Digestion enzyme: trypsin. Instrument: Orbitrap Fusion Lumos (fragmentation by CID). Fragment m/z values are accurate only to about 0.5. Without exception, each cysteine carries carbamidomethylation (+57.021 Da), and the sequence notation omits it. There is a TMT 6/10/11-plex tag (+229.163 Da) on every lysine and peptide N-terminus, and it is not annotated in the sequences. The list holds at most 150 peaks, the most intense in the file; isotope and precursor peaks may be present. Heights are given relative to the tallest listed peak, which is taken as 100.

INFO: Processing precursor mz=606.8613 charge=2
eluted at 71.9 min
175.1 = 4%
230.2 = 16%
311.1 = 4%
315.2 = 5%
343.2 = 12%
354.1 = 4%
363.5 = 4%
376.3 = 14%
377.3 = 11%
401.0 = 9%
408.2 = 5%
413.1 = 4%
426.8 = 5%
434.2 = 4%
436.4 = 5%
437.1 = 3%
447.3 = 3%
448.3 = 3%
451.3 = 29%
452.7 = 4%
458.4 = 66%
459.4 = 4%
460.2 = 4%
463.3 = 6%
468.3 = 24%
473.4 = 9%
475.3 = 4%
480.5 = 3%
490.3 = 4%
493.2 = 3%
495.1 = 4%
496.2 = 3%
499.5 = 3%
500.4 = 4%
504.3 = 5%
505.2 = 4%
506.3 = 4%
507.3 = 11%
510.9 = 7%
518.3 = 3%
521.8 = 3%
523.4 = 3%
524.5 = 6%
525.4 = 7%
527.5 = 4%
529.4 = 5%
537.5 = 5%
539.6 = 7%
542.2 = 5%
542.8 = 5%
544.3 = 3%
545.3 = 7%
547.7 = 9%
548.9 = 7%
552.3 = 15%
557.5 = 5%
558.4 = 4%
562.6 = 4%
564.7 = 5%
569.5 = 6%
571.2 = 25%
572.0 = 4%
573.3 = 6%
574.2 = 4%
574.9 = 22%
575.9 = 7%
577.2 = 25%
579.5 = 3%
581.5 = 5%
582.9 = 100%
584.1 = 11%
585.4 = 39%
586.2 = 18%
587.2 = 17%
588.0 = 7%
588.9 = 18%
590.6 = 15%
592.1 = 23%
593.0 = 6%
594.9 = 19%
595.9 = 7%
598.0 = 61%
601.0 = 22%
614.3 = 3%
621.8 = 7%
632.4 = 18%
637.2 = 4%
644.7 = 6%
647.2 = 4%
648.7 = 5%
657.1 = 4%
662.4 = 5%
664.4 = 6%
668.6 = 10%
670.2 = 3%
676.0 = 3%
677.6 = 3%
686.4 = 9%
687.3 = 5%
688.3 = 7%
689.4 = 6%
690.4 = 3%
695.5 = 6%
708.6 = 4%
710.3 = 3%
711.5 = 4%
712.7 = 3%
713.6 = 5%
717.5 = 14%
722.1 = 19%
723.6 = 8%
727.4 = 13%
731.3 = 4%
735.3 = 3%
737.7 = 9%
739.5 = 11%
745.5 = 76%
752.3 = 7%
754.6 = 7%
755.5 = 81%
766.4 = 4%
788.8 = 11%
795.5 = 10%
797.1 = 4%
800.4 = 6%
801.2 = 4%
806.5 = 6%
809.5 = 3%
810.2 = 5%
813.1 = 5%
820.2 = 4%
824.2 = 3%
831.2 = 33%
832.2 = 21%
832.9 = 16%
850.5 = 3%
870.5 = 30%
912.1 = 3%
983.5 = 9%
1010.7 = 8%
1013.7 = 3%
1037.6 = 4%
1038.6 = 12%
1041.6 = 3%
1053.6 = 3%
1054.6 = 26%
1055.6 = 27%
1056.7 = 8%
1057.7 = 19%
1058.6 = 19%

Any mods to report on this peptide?
None to report.

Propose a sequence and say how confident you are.
LDSSLPPVR
Certainty: 98%

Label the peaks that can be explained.
175.1 (y1), 468.3 (y4), 581.5 (y5), 755.5 (y7), 870.5 (y8), 343.2 (b1), 458.4 (b2), 545.3 (b3), 632.4 (b4), 745.5 (b5), 1038.6 (b8), 451.3 (y4-17), 727.4 (b5-18), 717.5 (a5), 598.0 (prec-18^2+), 459.4 (b2 iso1)

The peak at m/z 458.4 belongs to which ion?
m/z 458.4 is due to b2, that is, the first 2 residues (LD), charge 1+.

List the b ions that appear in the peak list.
b1, b2, b3, b4, b5 and b8.

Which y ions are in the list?
y1, y4, y5, y7 and y8.

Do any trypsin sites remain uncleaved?
No, none.